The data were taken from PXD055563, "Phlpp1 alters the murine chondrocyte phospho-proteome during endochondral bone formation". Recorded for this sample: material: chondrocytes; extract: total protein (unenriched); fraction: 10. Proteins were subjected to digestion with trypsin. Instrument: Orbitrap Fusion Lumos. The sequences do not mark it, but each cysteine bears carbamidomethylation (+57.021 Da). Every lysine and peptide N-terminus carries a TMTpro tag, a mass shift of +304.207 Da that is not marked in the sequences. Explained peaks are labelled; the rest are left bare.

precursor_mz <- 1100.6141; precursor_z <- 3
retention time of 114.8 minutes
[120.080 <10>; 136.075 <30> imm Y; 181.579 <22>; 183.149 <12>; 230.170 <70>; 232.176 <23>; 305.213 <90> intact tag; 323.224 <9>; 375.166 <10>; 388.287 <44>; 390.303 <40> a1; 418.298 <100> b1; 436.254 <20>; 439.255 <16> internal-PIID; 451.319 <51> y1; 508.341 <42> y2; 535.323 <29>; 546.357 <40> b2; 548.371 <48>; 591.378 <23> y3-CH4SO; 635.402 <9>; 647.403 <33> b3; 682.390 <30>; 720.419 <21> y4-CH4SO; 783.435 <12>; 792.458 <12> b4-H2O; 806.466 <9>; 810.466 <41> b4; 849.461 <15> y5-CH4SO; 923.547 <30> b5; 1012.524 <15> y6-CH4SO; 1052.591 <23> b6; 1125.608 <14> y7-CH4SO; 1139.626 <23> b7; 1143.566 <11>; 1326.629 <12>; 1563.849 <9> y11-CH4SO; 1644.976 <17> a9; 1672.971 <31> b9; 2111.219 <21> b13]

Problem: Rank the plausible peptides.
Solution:
1) IQTYLESTKPIIDLYEEM(ox)GK (confidence 0.99)

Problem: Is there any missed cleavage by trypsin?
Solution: Count: 0.

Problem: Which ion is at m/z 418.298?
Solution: The ion b1 accounts for m/z 418.298: the first residue (I), charge 1+.

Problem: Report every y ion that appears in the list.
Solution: y1 and y2.

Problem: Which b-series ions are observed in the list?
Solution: b1, b2, b3, b4, b5, b6, b7, b9 and b13.